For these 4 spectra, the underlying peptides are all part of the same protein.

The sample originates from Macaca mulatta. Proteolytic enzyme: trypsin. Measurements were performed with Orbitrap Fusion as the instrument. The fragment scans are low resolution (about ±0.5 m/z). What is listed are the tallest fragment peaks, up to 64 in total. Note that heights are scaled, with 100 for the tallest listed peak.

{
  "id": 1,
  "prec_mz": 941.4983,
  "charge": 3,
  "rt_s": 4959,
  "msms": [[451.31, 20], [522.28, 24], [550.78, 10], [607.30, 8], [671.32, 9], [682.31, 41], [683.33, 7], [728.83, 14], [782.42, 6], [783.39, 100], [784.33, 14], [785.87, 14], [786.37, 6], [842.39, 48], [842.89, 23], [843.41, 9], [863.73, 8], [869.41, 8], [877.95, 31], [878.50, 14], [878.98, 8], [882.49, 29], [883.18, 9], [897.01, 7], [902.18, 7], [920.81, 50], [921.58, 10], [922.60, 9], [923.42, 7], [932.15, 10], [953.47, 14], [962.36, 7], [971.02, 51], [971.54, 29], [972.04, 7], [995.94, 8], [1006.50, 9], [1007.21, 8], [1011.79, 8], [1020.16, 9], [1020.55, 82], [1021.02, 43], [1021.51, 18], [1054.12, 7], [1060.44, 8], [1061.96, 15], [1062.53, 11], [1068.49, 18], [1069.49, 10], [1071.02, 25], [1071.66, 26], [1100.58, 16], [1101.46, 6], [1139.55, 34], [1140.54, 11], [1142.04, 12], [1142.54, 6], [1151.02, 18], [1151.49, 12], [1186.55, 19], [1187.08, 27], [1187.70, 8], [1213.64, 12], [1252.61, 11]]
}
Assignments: y1 +K[TMTpro] (451.31), y2 +A (522.28), y3 +C[Carbamidomethyl] (682.31), y4 +T (783.39), y5 +V (882.49), y6 +A (953.47), y7 +D (1068.49), y8 +A (1139.55), y9 +I (1252.61), b7 (1100.58), b7(2+) (550.78), b8 +L (1213.64), b8(2+) (607.30), b9(2+) +Q (671.32), b10(2+) +D (728.83), b11(2+) +N (785.87), b12(2+) +I (842.39), b13(2+) +A (877.95), b15(2+) +DA (971.02), b16(2+) +V (1020.55), b17(2+) +T (1071.02), b18(2+) +C[Carbamidomethyl] (1151.02), b19(2+) +A (1187.08), b17-H2O(2+) (1061.96), b18-H2O(2+) (1142.04), y3 isotope (683.33), y7 isotope (1069.49), b7 isotope (1101.46), y8 isotope (1140.54)
Suggested sequence: [TMTpro]-HISC[Carbamidomethyl]NALLQDNIADAVTC[Carbamidomethyl]AK[TMTpro]
Confidence: 0.99

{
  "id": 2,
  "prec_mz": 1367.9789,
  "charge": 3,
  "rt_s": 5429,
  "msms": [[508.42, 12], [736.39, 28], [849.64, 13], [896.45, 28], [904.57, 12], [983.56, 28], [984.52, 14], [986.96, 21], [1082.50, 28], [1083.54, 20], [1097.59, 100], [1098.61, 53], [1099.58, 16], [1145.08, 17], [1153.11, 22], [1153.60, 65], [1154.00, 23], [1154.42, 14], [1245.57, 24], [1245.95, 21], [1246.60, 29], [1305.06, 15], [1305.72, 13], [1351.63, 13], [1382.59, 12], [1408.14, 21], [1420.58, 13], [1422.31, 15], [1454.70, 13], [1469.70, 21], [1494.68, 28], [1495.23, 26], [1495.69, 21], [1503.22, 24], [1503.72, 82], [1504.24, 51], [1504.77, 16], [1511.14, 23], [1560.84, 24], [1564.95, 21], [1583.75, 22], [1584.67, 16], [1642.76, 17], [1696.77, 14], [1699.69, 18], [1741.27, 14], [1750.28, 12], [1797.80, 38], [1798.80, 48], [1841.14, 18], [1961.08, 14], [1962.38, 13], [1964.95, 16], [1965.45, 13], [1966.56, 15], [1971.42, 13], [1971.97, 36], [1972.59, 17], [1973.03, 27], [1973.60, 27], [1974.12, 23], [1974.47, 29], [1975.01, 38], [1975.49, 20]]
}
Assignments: y2 +GK[TMTpro] (508.42), y4 +NN (736.39), y5 +C[Carbamidomethyl] (896.45), y6 +W (1082.50), y7 +Y (1245.57), y8 +H (1382.59), y9 +S (1469.70), y10 +N (1583.75), y11 +I (1696.77), y13 +FQ (1971.97), y16(2+) +YGI (1153.11), y19(2+) +STD (1305.06), y22(2+) +GDQ (1454.70), y23(2+) +P (1503.22), b6 (983.56), b7 +N (1097.59), b11 (1494.68), b24(2+) (1511.14), b22-H2O(2+) (1351.63), b14 or b28(2+) (1797.80), b6 isotope (984.52), y6 isotope (1083.54), b7 isotope (1098.61), y10 isotope (1584.67)
Suggested sequence: [TMTpro]-TQATNYNPGDQSTDYGIFQINSHYWC[Carbamidomethyl]NNGK[TMTpro]
Confidence: 0.99

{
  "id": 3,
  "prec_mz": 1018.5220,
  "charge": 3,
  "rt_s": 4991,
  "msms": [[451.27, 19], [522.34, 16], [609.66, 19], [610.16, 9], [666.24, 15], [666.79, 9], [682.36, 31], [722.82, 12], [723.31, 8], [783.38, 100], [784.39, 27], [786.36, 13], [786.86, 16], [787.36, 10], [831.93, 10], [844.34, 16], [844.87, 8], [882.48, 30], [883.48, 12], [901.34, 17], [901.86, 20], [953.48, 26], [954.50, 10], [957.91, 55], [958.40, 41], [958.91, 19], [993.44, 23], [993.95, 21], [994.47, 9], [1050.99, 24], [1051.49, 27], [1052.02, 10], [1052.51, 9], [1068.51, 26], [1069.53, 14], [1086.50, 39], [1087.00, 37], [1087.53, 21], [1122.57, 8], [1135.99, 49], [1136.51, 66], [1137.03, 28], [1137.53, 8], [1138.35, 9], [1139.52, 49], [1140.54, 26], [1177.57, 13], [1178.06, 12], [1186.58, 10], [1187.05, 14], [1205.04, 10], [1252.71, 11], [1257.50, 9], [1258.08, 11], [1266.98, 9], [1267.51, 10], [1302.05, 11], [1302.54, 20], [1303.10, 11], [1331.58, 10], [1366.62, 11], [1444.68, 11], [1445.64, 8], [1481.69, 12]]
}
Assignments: y1 +K[TMTpro] (451.27), y2 +A (522.34), y3 +C[Carbamidomethyl] (682.36), y4 +T (783.38), y5 +V (882.48), y6 +A (953.48), y7 +D (1068.51), y8 +A (1139.52), y9 +I (1252.71), y10 +N (1366.62), y11 +D (1481.69), b4 (786.36), b8(2+) (609.66), b9 +L (1331.58), b9(2+) (666.24), b10 +L (1444.68), b10(2+) (722.82), b11(2+) +Q (786.86), b12(2+) +D (844.34), b13(2+) +N (901.86), b14(2+) +I (957.91), b15(2+) +A (993.44), b16(2+) +D (1050.99), b17(2+) +A (1086.50), b18(2+) +V (1136.51), b19(2+) +T (1187.05), b21(2+) +C[Carbamidomethyl]A (1302.54), y8-NH3 (1122.57), b19-H2O(2+) (1177.57), y4 isotope (784.39), y5 isotope (883.48), y6 isotope (954.50), y7 isotope (1069.53), y8 isotope (1140.54), b10 isotope (1445.64)
Suggested sequence: [TMTpro]-AC[Carbamidomethyl]HISC[Carbamidomethyl]NALLQDNIADAVTC[Carbamidomethyl]AK[TMTpro]
Confidence: 0.99

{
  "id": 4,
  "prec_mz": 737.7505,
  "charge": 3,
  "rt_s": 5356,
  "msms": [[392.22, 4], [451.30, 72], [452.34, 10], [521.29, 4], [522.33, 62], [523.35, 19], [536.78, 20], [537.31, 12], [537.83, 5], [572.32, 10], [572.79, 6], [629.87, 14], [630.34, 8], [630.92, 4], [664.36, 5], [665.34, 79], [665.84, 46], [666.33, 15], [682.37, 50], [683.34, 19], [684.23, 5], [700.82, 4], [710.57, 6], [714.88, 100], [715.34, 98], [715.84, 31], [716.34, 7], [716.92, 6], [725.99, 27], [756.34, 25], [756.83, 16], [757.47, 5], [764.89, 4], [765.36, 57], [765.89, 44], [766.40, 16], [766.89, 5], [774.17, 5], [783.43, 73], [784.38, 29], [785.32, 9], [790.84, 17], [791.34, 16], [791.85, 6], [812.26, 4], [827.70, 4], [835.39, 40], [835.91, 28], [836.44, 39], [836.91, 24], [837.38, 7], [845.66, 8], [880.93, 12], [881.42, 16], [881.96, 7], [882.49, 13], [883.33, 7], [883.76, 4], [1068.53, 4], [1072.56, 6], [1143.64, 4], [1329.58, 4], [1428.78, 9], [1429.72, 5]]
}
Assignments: y1 +K[TMTpro] (451.30), y2 +A (522.33), y3 +C[Carbamidomethyl] (682.37), y4 +T (783.43), y4(2+) (392.22), y7 +DAV (1068.53), b7 (1072.56), b7(2+) (536.78), b8 +A (1143.64), b8(2+) (572.32), b9(2+) +D (629.87), b10 +A (1329.58), b10(2+) (665.34), b11 +V (1428.78), b11(2+) (714.88), b12(2+) +T (765.36), b14(2+) +C[Carbamidomethyl]A (881.42), y3-H2O (664.36), b12-H2O(2+) (756.34), b13(2+) or b5 (845.66), y1 isotope (452.34), y2 isotope (523.35), y3 isotope (683.34), y4 isotope (784.38), b11 isotope (1429.72)
Suggested sequence: [TMTpro]-ALLQDNIADAVTC[Carbamidomethyl]AK[TMTpro]
Confidence: 0.99

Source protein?
Lysozyme C (LYZ, P30201).

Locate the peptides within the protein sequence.
TQATNYNPGDQSTDYGIFQINSHYWCNNGK (58-87), ACHISCNALLQDNIADAVTCAK (94-115), HISCNALLQDNIADAVTCAK (96-115), ALLQDNIADAVTCAK (101-115).

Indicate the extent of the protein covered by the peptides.
Coverage by residue: 52 of 148 (35%).